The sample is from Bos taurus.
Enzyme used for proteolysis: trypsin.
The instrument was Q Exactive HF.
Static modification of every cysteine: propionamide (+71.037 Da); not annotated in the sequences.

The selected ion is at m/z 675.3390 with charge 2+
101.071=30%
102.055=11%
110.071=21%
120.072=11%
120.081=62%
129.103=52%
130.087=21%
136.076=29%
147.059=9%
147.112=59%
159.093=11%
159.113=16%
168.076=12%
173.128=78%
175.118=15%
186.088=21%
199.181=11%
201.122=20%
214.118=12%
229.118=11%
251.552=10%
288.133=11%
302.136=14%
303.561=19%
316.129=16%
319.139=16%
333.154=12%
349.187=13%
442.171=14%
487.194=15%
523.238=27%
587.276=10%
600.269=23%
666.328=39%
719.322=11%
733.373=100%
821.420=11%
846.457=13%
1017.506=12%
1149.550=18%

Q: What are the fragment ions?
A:
ion	m/z
y1	147.112
y3	349.187
y4	523.238
y6	733.373
y7	846.457
y9	1017.506
b2	186.088
b3	333.154
y1-H2O	129.103
y1-NH3	130.087
y2-NH3	201.122
b2-H2O	168.076
b3-NH3	316.129
b5-NH3	487.194
b6-NH3	600.269
a1	101.071
p-H2O 2+	666.328
internal FGN	319.139
imm. F	120.081

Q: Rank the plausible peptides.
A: {"QGFGNLPICMAK": "99%"}

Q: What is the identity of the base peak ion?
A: m/z 733.373 is assigned as y6, that is, the last 6 residues (PICMAK), charge 1+.

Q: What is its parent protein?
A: Monofunctional C1-tetrahydrofolate synthase, mitochondrial (MTHFD1L, Q0VCR7), residues 895 to 906; it is shared, with other genes numbering 1.

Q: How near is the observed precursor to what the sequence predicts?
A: With a calculated m/z of 675.3389, the error comes to +0.2 ppm.

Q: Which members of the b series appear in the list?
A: b2 and b3.